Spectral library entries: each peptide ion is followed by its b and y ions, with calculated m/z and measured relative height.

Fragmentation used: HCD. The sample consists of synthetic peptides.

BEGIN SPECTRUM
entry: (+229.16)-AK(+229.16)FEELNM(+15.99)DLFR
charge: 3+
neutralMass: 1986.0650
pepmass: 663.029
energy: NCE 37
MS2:
pico 175.1190 intens. 579 y1
pico 301.2073 intens. 120 b1
pico 322.1874 intens. 80 y2
pico 329.7362 intens. 120 b2²⁺
pico 403.2704 intens. 120 b3²⁺
pico 435.2714 intens. 999 y3
pico 467.7917 intens. 420 b4²⁺
pico 532.3130 intens. 879 b5²⁺
pico 550.2984 intens. 140 y4
pico 588.8551 intens. 500 b6²⁺
pico 645.8765 intens. 679 b7²⁺
pico 658.4652 intens. 20 b2
pico 697.3338 intens. 20 y5
pico 719.3942 intens. 20 b8²⁺
pico 776.9077 intens. 380 b9²⁺
pico 833.4498 intens. 60 b10²⁺
pico 906.9839 intens. 60 b11²⁺
pico 924.4608 intens. 40 y7
pico 934.5762 intens. 20 b4
pico 1053.5034 intens. 20 y8
pico 1063.6188 intens. 60 b5
pico 1176.7029 intens. 20 b6
END SPECTRUM

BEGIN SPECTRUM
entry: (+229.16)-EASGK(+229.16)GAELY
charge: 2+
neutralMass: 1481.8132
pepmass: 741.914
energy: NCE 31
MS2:
pico 182.0812 intens. 10 y1
pico 295.1652 intens. 10 y2
pico 359.2128 intens. 170 b1
pico 430.2499 intens. 80 b2
pico 466.2843 intens. 90 b5²⁺
pico 494.7950 intens. 60 b6²⁺
pico 517.2819 intens. 60 b3
pico 530.3136 intens. 170 b7²⁺
pico 574.3034 intens. 20 b4
pico 594.8349 intens. 999 b8²⁺
pico 651.3769 intens. 589 b9²⁺
pico 909.5243 intens. 30 y6
pico 966.5458 intens. 70 y7
pico 1053.5778 intens. 120 y8
pico 1059.6199 intens. 10 b7
pico 1124.6149 intens. 190 y9
pico 1188.6625 intens. 10 b8
END SPECTRUM

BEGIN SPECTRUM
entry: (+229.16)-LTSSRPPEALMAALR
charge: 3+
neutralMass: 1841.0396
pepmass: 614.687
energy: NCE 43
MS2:
pico 175.1190 intens. 999 y1
pico 288.2030 intens. 50 y2
pico 343.2543 intens. 320 b1
pico 359.2401 intens. 70 y3
pico 387.7372 intens. 200 b5²⁺
pico 430.2773 intens. 150 y4
pico 436.2636 intens. 10 b6²⁺
pico 444.3019 intens. 250 b2
pico 486.2708 intens. 100 y9²⁺
pico 531.3340 intens. 250 b3
pico 534.7972 intens. 270 y10²⁺
pico 549.3113 intens. 170 b8²⁺
pico 561.3177 intens. 230 y5
pico 584.8298 intens. 270 b9²⁺
pico 612.8477 intens. 10 y11²⁺
pico 618.3660 intens. 190 b4
pico 641.3718 intens. 470 b10²⁺
pico 656.3637 intens. 40 y12²⁺
pico 674.4018 intens. 170 y6
pico 699.8798 intens. 40 y13²⁺
pico 706.8921 intens. 519 b11²⁺
pico 742.4106 intens. 420 b12²⁺
pico 745.4389 intens. 420 y7
pico 750.4036 intens. 130 y14²⁺
pico 774.4671 intens. 50 b5
pico 777.9292 intens. 170 b13²⁺
pico 834.4713 intens. 60 b14²⁺
pico 874.4815 intens. 160 y8
pico 971.5342 intens. 400 y9
pico 1068.5870 intens. 669 y10
pico 1097.6152 intens. 20 b8
pico 1281.7365 intens. 30 b10
pico 1398.7522 intens. 20 y13
pico 1412.7769 intens. 20 b11
pico 1483.8140 intens. 50 b12
END SPECTRUM